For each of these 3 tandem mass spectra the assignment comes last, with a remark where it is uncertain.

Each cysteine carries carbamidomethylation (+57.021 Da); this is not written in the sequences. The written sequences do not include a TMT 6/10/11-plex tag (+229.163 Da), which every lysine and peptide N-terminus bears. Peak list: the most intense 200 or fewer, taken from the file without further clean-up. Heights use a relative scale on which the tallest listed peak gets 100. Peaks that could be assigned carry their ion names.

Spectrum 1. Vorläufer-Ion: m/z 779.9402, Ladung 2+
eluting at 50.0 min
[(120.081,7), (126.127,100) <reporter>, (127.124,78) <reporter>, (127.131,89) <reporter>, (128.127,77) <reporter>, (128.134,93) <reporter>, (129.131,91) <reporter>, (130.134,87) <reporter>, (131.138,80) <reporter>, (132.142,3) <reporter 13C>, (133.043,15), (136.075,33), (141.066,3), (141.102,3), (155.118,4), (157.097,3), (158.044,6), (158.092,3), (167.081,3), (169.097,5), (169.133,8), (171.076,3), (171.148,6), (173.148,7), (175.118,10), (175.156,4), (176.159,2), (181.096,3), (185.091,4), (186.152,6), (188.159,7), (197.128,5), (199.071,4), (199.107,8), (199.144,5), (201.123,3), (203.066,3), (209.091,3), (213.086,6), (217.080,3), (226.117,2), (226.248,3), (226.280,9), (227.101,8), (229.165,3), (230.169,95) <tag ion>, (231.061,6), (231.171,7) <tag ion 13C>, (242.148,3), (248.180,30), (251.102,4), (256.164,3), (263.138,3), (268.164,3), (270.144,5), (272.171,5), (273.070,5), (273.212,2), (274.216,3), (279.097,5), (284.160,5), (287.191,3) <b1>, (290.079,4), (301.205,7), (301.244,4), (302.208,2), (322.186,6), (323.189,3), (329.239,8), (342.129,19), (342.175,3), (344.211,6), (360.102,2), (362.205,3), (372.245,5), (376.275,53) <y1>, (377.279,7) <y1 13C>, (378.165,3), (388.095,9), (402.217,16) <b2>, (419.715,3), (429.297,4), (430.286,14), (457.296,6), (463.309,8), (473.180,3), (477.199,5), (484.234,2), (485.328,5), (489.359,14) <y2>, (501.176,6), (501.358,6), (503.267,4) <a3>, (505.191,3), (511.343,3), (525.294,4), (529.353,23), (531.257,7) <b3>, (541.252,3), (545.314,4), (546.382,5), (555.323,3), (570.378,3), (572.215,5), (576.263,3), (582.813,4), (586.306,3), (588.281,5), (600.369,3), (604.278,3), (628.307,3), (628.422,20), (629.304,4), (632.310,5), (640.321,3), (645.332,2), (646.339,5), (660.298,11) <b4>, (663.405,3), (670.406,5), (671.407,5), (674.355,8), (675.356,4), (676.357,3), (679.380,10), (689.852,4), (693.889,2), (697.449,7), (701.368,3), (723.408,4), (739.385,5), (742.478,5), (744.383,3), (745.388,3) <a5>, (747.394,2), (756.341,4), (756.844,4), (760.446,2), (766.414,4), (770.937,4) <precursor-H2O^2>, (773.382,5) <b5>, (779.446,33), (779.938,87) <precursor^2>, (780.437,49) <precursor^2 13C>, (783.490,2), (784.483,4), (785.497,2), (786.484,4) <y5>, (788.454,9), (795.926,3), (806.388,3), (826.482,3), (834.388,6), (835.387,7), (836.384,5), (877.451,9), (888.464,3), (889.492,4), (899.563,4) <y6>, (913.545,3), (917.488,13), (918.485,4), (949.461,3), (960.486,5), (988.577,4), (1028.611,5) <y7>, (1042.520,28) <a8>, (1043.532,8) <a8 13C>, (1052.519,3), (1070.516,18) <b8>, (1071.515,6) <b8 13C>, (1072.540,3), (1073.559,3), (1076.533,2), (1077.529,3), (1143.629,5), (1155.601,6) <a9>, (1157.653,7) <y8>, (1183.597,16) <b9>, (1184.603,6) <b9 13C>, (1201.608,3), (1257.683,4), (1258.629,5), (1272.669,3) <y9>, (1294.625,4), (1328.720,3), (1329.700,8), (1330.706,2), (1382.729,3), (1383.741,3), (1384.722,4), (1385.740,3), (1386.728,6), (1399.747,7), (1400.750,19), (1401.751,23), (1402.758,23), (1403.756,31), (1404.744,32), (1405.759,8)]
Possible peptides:
- GDEELDS[Dehydrated]LIK (low)
- GDEELD[Dehydrated]SLIK (very low)
These differ only in where the modification sits.

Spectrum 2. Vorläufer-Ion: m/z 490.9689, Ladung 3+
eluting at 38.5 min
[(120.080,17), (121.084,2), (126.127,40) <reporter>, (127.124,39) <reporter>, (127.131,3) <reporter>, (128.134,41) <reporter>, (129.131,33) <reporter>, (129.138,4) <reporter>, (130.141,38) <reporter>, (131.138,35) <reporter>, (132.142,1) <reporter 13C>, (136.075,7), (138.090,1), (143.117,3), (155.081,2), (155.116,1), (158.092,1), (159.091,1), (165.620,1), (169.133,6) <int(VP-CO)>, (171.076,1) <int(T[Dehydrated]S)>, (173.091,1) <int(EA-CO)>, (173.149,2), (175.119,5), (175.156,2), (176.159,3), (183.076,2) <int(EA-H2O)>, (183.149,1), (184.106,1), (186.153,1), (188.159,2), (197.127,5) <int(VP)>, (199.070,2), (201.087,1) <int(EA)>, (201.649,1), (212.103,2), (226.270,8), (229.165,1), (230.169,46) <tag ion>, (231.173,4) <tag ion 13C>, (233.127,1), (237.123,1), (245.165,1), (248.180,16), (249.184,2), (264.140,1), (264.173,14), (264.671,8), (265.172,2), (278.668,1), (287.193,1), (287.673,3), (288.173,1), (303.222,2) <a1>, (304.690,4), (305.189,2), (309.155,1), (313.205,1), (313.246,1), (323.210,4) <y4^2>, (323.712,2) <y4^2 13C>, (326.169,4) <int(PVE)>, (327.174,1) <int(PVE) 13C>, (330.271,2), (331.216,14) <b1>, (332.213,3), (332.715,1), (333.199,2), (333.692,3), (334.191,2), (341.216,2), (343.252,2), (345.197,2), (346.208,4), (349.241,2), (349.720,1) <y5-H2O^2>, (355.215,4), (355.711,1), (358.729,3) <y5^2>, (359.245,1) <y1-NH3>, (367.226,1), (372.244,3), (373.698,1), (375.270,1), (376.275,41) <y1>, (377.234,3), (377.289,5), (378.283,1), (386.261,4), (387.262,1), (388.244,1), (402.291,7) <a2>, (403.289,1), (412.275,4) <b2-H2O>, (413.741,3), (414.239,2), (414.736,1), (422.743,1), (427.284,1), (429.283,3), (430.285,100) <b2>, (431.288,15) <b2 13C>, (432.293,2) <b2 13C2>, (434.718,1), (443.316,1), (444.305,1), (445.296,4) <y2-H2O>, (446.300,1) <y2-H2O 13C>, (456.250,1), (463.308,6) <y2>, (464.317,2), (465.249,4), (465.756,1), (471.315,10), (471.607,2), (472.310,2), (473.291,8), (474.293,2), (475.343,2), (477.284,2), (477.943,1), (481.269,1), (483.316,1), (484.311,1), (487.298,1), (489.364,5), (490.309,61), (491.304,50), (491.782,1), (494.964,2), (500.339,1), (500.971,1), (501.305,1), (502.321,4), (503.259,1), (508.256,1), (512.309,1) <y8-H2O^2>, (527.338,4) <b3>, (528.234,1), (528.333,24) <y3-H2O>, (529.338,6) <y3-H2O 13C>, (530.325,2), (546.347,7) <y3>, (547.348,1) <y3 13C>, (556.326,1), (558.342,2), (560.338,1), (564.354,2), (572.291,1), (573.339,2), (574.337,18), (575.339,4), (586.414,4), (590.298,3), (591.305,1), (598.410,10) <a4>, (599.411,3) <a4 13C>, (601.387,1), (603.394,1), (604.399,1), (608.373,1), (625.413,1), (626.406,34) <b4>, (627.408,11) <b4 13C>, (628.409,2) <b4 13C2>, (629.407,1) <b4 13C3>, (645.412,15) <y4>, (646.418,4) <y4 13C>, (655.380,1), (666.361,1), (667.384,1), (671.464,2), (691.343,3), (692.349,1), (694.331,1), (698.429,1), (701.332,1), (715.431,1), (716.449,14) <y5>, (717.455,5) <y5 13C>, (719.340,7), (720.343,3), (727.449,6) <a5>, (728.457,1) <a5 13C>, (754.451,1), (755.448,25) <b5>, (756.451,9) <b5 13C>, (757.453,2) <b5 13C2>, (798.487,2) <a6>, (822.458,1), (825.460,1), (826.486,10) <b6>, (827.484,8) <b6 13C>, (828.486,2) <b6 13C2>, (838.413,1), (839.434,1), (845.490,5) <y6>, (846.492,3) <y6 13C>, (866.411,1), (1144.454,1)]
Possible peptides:
- TVPVEAVT[Dehydrated]SK (low)
- TVPVEAVTS[Dehydrated]K (low)
These differ only in where the modification sits.
Organism: Homo sapiens

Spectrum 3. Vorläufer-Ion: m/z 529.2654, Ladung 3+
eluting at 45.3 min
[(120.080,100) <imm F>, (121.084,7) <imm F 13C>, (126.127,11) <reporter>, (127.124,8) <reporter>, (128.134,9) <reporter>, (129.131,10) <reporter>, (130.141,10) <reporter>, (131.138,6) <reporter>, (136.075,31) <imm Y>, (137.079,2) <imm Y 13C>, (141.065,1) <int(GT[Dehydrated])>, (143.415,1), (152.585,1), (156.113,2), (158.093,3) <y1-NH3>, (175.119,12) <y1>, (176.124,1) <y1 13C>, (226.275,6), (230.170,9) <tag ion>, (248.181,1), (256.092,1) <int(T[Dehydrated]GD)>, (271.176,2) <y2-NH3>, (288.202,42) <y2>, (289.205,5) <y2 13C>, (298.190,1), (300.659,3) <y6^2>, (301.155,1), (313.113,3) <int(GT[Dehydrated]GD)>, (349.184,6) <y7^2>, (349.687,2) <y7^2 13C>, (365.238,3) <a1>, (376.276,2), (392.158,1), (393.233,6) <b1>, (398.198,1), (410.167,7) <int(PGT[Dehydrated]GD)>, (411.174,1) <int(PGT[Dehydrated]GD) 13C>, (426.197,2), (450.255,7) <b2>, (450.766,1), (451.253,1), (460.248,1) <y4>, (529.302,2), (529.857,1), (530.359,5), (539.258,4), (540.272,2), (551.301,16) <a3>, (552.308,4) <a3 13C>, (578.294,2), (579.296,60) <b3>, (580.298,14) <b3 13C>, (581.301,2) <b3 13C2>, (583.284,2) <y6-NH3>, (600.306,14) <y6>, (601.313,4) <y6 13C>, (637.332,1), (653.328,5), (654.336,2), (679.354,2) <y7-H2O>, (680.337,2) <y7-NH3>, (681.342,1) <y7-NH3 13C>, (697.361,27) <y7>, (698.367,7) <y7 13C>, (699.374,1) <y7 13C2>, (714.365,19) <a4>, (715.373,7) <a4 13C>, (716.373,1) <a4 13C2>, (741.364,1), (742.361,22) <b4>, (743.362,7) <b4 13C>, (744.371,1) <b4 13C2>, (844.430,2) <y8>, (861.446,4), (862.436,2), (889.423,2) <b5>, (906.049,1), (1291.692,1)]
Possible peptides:
- YGEYFPGT[Dehydrated]GDLR (fairly high)
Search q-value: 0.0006

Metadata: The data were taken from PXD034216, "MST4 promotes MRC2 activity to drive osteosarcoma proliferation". Organism: Homo sapiens. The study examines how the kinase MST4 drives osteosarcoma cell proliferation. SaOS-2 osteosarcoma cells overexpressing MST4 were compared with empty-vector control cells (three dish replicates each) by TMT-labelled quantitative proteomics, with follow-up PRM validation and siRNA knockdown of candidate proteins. Recorded for this sample: strain: SaOS-2; material: osteosarcoma cells; tmt mix: MST4 overexpression and empty vector control, three replicates each. The protease used was trypsin. Tandem mass spectra were obtained on Orbitrap Fusion by means of HCD fragmentation.